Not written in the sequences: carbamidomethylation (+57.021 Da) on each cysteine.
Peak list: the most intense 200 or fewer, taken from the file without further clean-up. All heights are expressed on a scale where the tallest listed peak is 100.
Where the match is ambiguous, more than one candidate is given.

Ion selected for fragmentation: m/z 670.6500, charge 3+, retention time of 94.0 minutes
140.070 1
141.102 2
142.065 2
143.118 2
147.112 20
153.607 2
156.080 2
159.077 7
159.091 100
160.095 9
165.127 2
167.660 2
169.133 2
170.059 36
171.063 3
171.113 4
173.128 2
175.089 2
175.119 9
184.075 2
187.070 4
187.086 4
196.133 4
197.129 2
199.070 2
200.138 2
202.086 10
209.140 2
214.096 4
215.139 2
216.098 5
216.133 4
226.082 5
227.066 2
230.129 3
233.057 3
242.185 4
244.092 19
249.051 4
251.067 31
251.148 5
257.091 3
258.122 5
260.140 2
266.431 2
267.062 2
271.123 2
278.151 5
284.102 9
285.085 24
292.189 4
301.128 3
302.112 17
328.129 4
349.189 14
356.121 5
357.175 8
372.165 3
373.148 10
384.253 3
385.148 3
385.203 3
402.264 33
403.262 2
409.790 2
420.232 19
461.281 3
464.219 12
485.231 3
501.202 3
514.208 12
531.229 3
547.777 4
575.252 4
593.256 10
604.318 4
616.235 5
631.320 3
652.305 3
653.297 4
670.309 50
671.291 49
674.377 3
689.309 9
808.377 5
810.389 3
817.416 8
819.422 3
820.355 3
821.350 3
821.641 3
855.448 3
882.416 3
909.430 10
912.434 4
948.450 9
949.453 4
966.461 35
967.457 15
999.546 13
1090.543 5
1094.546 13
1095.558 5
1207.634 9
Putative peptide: WDAWNELKGTSKEDAMK at M+1
Certainty: 65%
Close rivals: WDAWN[Deamidated]ELKGTSKEDAMK, 25%
A deamidated peptide is hard to tell from a heavier isotope of the unmodified one.
Source protein: Acyl-CoA-binding protein (DBI, P07108); Neutral mass: 2008.928 Da (M+1 peak)
Ion assignments, taking the likeliest candidate:
m/z 147.112: y(1)+ +K
m/z 278.151: y(2)+ +M
m/z 349.189: y(3)+ +A
m/z 464.219: y(4)+ +D
m/z 593.256: y(5)+ +E
m/z 808.377: y(7)+ +SK
m/z 909.430: y(8)+ +T
m/z 1094.546: y(10)+ +KG
m/z 547.777: y(10)++
m/z 1207.634: y(11)+ +L
m/z 604.318: y(11)++
m/z 302.112: b(2)+ +WD
m/z 373.148: b(3)+ +A
m/z 260.140: y(2)-H2O+
m/z 575.252: y(5)-H2O+
m/z 810.389: y(14)-NH3++
m/z 284.102: b(2)-H2O+
m/z 159.077: int(GT)
m/z 187.070: int(DA)
m/z 216.098: int(NE-CO)
m/z 216.133: int(SK)
m/z 226.082: int(NE-H2O)
m/z 230.129: int(AW-CO)
m/z 242.185: int(LK)
m/z 244.092: int(NE)
m/z 258.122: int(AW)
m/z 301.128: int(WN)
m/z 357.175: int(NEL)
m/z 372.165: int(AWN)
m/z 159.091: imm(W)
m/z 160.095: imm(W) 13C
m/z 1095.558: y(10)+ 13C

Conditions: The biological material was derived from Homo sapiens. Recorded for this sample: material: colon mucosa biopsy (sigmoid); clinical group: ulcerative colitis (non-inflamed tissue); method: nanoLC C18, Q Exactive Plus, positive DDA, label-free. Protein cleavage by trypsin. Fragment ions were generated by HCD.